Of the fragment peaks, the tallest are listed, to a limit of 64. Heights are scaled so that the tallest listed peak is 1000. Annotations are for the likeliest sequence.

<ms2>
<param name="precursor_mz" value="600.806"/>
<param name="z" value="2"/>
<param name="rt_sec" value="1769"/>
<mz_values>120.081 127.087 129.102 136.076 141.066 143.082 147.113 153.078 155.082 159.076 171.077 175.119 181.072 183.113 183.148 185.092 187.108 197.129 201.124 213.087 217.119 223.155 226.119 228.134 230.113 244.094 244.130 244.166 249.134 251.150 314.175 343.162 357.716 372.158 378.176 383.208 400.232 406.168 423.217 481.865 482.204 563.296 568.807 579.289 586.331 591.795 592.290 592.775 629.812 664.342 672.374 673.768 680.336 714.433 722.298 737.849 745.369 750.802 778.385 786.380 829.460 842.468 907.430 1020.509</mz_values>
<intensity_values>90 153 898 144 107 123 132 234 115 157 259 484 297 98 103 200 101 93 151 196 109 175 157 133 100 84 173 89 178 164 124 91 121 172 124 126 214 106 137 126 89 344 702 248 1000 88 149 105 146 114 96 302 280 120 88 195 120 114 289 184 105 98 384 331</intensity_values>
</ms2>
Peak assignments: 175.119 is y1 | 197.129 is a2 | 357.716 is y6^2 | 372.158 is b3 | 568.807 is prec-64^2 | 586.331 is y5 | 591.795 is prec-18^2 | 592.290 is prec-17^2 | 714.433 is y6 | 829.460 is y7
Candidate peptides: {"[-17.0265]-QLM[+15.9949]DKPTNVR": 0.90}
Modified residues: cyclisation to pyroglutamate on the N-terminus and oxidation on M3
Chemical formula: C50H85N15O17S
Monoisotopic mass: 1199.5969 Da
Explained intensity: 24%
Source protein: Elongation factor 2 (EFT2, A0ABP0AJT9)
Residues: 32-41
Precursor neutral mass: 1199.597 Da

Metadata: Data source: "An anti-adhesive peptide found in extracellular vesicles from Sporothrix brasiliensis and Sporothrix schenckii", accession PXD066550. Species sampled: Sporothrix sp. The proteins underwent trypsin digestion. Instrument: Orbitrap Exploris 480; fragmentation: HCD.